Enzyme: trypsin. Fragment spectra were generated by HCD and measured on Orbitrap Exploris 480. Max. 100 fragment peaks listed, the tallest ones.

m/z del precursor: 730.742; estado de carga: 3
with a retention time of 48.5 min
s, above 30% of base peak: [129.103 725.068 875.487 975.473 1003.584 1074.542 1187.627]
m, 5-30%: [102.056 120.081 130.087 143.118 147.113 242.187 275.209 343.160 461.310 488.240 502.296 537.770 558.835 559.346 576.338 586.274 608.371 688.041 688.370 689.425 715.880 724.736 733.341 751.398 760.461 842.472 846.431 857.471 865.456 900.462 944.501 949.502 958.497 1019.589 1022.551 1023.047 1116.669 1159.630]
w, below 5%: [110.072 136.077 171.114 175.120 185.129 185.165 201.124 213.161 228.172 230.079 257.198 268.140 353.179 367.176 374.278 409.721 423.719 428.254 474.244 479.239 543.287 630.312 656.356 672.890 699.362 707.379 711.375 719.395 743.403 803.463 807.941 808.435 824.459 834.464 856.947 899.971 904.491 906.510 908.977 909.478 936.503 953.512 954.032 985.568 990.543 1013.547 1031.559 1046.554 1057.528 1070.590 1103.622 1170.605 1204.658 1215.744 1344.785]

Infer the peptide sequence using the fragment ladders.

Charge 3+ and m/z 730.742 put the neutral mass of the precursor at 2189.204 Da.

y series, read from the C-terminus, beginning at water plus a proton (19.018):
y1 147.113: +128.095 = K
y2 275.209: +128.096 = K
y3 374.278: +99.069 = V
y4 461.310: +87.032 = S
y5 576.338: +115.028 = D
y6 689.425: +113.087 = L/I
y7 760.461: +71.036 = A
y8 875.487: +115.026 = D
y9 1003.584: +128.097 = K
y10 1116.669: +113.085 = L/I
y11 1215.744: +99.075 = V
y12 1344.785: +129.041 = E
What remains between the final y ion and the whole peptide (MH+)? 845.43 = a gap (residues unknown)

b series read N-terminus first; origin at a proton (1.007):
b? 586.274: +585.267 = a gap (residues unknown)
b? 733.341: +147.067 = F
b? 846.431: +113.090 = L/I
b? 975.473: +129.042 = E
b? 1074.542: +99.069 = V
b? 1187.627: +113.085 = L/I

The steps fix (585.267 Da)FLEVLKDALDSVKK, where a mass stands for residues that they leave open. L is written for L/I.

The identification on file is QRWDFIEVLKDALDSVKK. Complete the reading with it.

QRWD weighs 585.266, for the gap of 585.267.
The peptide's calculated mass is 2189.184 Da.

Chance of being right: 0.98
Ion assignments: 147.113 (y1), 275.209 (y2), 374.278 (y3), 461.310 (y4), 576.338 (y5), 689.425 (y6), 760.461 (y7), 875.487 (y8), 1003.584 (y9), 502.296 (y9++), 1116.669 (y10), 558.835 (y10++), 1215.744 (y11), 608.371 (y11++), 1344.785 (y12), 672.890 (y12++), 586.274 (b4), 733.341 (b5), 367.176 (b5++), 846.431 (b6), 423.719 (b6++), 975.473 (b7), 488.240 (b7++), 1074.542 (b8), 537.770 (b8++), 1187.627 (b9), 715.880 (b11++), 751.398 (b12++), 807.941 (b13++), 865.456 (b14++), 908.977 (b15++), 958.497 (b16++), 1022.551 (b17++), 129.103 (y1-H2O), 130.087 (y1-NH3), 257.198 (y2-H2O), 857.471 (y8-H2O), 985.568 (y9-H2O), 268.140 (b2-NH3), 479.239 (b7-H2O++), 1170.605 (b9-NH3), 856.947 (b14-NH3++), 899.971 (b15-H2O++), 900.462 (b15-NH3++), 949.502 (b16-H2O++), 1013.547 (b17-H2O++), 1046.554 (a8), 1159.630 (a9), 724.736 (precursor-H2O+++), 725.068 (precursor-NH3+++), 185.129 (internal AL), 185.165 (internal VL-CO), 213.161 (internal VL), 228.172 (internal VK), 242.187 (internal LK), 428.254 (internal LKDA), 102.056 (Imm-E), 120.081 (Imm-F), 909.478 (b15++ 13C), 1023.047 (b17++ 13C)